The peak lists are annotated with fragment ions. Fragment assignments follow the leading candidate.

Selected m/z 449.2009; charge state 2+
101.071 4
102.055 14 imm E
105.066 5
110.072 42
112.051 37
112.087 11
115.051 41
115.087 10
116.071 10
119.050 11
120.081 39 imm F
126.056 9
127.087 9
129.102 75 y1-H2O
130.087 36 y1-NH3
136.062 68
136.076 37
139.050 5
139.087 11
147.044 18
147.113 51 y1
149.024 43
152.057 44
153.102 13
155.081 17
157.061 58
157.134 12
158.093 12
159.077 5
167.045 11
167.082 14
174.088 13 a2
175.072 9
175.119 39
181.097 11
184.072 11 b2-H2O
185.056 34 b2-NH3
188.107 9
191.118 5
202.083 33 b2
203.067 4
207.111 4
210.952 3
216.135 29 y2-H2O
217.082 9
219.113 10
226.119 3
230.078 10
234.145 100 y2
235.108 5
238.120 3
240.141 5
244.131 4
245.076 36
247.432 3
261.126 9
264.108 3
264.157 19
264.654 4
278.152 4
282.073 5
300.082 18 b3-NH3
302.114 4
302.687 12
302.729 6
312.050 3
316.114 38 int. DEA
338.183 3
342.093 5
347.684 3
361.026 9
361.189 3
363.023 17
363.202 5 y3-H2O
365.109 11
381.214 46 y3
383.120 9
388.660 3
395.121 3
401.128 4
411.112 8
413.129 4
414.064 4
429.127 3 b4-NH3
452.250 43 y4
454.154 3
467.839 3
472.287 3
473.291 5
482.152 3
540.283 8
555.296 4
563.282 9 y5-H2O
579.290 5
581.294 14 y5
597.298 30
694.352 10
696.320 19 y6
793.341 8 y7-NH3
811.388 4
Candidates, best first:
  SNDEAFSK, probability 0.99
Mods: none
Formula: C37H56N10O16
Theoretical neutral mass: 896.3876 Da
Organism: Neurospora crassa
Neutral mass: 896.387 Da
Residues whose order the peaks leave open: S1-N2

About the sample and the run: This one is from Neurospora crassa. Recorded for this sample: strain: FGSC 2489; genotype: wild type; medium: Vogel's salts, pre-grown on 2% sucrose; treatment: glucomannodextrins; dose: 2 mM; time: 2 minute; extract: IMAC phosphopeptide enrichment. Digestion of the proteins employed trypsin. Which instrument? Q Exactive.